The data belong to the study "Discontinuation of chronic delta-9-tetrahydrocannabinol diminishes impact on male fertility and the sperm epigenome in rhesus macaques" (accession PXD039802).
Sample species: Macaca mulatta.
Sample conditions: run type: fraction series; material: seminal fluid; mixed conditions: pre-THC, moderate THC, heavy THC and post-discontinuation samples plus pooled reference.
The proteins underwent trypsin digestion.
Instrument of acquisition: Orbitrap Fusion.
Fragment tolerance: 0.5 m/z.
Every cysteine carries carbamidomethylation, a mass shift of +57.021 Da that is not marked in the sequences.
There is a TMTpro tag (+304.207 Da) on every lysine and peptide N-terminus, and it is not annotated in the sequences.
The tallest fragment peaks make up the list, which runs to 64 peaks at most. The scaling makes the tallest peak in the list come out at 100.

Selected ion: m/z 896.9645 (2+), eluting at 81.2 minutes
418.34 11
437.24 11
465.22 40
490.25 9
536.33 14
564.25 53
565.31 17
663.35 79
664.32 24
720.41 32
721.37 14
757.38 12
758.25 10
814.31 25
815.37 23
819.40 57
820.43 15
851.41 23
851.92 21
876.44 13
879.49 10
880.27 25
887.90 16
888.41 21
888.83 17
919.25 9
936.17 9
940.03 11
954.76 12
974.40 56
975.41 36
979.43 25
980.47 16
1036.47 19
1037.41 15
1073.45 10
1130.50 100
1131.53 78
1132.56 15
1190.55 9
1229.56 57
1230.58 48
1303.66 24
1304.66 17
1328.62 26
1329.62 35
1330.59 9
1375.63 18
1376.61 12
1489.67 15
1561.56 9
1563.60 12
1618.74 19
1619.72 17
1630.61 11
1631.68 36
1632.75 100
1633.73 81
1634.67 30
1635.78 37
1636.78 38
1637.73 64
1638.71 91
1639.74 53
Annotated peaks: y3 (490.25); y6 (757.38); y7 (814.31); y8 (974.40); y9 (1073.45); y10 (1130.50); y11 (1229.56); y12 (1328.62); b1 (465.22); b2 (564.25); b3 (663.35); b4 (720.41); b5 (819.40); b6 (979.43); b7 (1036.47); b9 (1190.55); b10 (1303.66); b11 (1489.67); b12 (1618.74); a1 (437.24); a2 (536.33); precursor-H2O++ (887.90); b2 isotope (565.31); b3 isotope (664.32); b4 isotope (721.37); b5 isotope (820.43); y8 isotope (975.41); b6 isotope (980.47); b7 isotope (1037.41); y10 isotope (1131.53); y11 isotope (1230.58); b10 isotope (1304.66); b12 isotope (1619.72)
Peptide candidates:
1) CVVGVCGPGLWER (0.99)
Mods: only the fixed ones
Monoisotopic mass: 1791.9085 Da
Precursor error: +3.3 ppm
Backbone bonds with an ion: 11 of 12
Organism: Macaca mulatta
Neutral mass: 1791.914 Da
Order not fixed by the main ion series: P8-G9